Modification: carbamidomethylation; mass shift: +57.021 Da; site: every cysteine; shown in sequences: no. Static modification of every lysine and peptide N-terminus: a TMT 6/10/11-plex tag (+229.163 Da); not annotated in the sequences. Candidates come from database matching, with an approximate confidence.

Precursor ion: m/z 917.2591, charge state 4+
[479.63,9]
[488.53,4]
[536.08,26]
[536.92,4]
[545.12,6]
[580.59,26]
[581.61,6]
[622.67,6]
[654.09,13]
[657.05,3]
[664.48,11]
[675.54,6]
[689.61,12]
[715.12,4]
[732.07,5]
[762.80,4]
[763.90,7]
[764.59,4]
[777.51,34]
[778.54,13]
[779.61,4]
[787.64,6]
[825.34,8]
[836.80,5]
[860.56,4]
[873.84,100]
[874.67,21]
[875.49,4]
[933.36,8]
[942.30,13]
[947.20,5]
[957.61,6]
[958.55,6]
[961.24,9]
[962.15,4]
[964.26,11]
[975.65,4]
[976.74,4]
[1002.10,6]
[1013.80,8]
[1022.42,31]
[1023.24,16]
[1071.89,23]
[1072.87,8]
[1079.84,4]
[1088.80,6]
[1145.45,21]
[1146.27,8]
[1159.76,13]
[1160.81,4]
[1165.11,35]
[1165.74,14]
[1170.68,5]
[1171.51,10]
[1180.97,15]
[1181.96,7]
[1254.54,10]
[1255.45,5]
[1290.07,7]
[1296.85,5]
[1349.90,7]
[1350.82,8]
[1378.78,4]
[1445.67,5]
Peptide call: TVYALPTIAFAFVCHPSVLPIYSELKDR [confident, 99%]
Mods: only the fixed ones
Calculated mass: 3665.0097 Da
Intensity explained: 60%
Source protein: Sodium-coupled neutral amino acid symporter 1 (SLC38A1, Q9H2H9)
Taxon: Homo sapiens
Stretches of unproven order: T1-A4, P6-T7, S17-V18, P20-D27
Annotation: y9^2 (675.54) | y10^2 (732.07) | y12^2 (825.34) | y13^2 (873.84) | y14^2 (942.30) | y15^2 (1022.42) | y16^2 (1071.89) | y17^2 (1145.45) | y18^2 (1180.97) | y19^2 (1254.54) | y23^3 (964.26) | b4 (664.48) | b5 (777.51) | b7 (975.65) | b8 (1088.80) | b9 (1159.76) | b9^2 (580.59) | b10^2 (654.09) | b11^2 (689.61) | b15^2 (961.24) | b27^3 (1165.11) | b7-18 (957.61) | b5 13C (778.54) | b9 13C (1160.81)

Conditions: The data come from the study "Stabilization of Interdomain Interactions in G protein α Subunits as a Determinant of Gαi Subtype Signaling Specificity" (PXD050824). Sample from Homo sapiens. Digestion of the proteins employed trypsin. Which instrument and fragmentation? Orbitrap Fusion and CID. Fragment tolerance: 0.5 m/z.